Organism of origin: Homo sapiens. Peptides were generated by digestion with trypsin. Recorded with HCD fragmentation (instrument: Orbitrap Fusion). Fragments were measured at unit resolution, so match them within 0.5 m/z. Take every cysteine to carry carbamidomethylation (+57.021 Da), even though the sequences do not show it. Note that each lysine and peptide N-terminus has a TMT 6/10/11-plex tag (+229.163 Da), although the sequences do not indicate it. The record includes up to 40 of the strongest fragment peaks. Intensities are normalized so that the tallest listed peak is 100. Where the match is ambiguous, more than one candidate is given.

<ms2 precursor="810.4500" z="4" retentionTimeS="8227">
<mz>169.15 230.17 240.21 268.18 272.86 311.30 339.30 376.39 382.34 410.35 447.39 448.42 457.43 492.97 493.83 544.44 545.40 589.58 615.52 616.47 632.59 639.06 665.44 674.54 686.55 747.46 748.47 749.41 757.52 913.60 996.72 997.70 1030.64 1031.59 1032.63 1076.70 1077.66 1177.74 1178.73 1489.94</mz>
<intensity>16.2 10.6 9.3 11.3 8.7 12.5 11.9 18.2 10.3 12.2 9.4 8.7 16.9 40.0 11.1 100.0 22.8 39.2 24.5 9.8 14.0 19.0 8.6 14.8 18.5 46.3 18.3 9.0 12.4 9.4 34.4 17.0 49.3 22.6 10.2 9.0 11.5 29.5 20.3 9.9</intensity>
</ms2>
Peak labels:
mz,ion
376.39,y1
447.39,y2
544.44,y3
272.86,y3(2+)
615.52,y4
686.55,y5
757.52,y6
996.72,y9
632.59,b4
747.46,b5
1030.64,b8
1177.74,b9
589.58,b9(2+)
639.06,b10(2+)
674.54,b11(2+)
1489.94,b13
1077.66,b21-18(2+)
545.40,y3 M+1
616.47,y4 M+1
748.47,b5 M+1
997.70,y9 M+1
1031.59,b8 M+1
1178.73,b9 M+1
Potential peptides: {"AFLADPS[+27.9949]AFVAAAPVAAATTAAPAAAAAPAK": "speculative"}
Measured neutral mass: 3237.771 Da